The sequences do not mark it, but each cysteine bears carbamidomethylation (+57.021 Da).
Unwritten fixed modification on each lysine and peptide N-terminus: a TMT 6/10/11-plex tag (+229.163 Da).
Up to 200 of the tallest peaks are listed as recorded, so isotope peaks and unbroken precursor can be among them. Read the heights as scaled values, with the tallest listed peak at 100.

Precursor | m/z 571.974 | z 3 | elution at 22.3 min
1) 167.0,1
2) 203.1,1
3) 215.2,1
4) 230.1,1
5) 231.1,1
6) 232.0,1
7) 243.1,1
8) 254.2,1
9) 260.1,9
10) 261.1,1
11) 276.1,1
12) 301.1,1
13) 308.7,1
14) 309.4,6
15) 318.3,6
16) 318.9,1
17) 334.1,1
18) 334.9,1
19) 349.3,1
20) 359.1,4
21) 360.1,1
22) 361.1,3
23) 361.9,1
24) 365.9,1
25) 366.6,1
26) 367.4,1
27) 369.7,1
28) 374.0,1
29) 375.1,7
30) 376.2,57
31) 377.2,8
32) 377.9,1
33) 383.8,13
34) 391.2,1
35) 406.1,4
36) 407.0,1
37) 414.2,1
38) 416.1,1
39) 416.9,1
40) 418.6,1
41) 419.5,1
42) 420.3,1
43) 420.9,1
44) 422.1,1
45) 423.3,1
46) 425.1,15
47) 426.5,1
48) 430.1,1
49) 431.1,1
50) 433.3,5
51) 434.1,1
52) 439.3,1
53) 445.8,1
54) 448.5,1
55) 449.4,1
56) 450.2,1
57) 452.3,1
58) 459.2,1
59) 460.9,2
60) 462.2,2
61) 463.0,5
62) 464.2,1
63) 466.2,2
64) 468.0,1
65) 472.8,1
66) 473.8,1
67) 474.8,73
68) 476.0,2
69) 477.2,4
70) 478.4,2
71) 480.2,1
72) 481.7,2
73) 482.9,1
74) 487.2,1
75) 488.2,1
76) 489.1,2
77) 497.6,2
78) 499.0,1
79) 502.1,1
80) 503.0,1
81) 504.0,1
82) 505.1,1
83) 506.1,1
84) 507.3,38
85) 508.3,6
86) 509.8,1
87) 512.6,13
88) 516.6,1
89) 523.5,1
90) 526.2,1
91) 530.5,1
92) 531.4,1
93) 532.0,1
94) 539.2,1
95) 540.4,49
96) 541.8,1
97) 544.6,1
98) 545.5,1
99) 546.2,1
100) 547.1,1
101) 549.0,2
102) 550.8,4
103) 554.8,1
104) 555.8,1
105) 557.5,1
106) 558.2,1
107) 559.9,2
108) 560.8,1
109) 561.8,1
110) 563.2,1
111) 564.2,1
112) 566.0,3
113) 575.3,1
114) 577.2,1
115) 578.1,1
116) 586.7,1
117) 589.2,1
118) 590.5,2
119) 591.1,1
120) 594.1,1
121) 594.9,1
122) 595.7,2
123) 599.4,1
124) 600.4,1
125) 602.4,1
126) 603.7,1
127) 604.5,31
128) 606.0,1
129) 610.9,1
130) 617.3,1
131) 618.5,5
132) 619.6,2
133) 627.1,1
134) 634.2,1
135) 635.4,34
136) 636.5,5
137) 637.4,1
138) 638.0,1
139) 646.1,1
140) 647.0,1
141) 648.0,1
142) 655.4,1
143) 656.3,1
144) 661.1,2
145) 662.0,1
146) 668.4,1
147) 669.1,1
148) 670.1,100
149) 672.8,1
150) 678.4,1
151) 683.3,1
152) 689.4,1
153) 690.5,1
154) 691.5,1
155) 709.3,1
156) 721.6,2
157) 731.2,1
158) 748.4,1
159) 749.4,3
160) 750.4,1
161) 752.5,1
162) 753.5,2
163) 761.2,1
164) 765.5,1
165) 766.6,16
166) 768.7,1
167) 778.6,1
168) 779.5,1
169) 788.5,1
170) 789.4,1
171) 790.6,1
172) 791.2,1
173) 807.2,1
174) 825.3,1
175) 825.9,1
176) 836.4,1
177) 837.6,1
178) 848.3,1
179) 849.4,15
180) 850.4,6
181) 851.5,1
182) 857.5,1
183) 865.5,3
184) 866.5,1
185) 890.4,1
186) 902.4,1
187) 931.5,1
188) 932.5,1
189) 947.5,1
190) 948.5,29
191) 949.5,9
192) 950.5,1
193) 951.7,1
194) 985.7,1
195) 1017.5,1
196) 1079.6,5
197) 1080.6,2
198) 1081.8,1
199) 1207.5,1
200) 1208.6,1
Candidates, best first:
1) ETNFQVMQMK: 99%
PTMs: only the fixed ones; Formula: C69[13C]8H126N16[15N]2O21S2; Intensity explained: 75%; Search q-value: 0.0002; Protein match: Cytoskeleton-associated protein 5 (CKAP5, Q14008); Species: Homo sapiens; Residues the ladder does not order: E1-Q5
What each peak is:
mz,ion
318.3,y3^2
376.2,y1
377.2,y1+i
383.8,y4^2
425.1,b5^2
433.3,y5^2
474.8,b6^2
507.3,y2
508.3,y2+i
540.4,b7^2
566.0,prec-H2O^3
604.5,b8^2
635.4,y3
636.5,y3+i
670.1,b9^2
749.4,y4-NH3
750.4,y4-NH3+i
766.6,y4
849.4,b5
850.4,b5+i
865.5,y5
866.5,y5+i
948.5,b6
949.5,b6+i
1079.6,b7
1080.6,b7+i

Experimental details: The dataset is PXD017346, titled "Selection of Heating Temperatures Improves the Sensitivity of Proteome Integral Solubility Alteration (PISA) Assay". Organism(s): Homo sapiens. Recorded for this sample: material: cell line lysate. The proteins underwent trypsin digestion. Spectra were acquired by CID fragmentation; the instrument was Orbitrap Fusion. The fragment scans are low resolution (about ±0.5 m/z).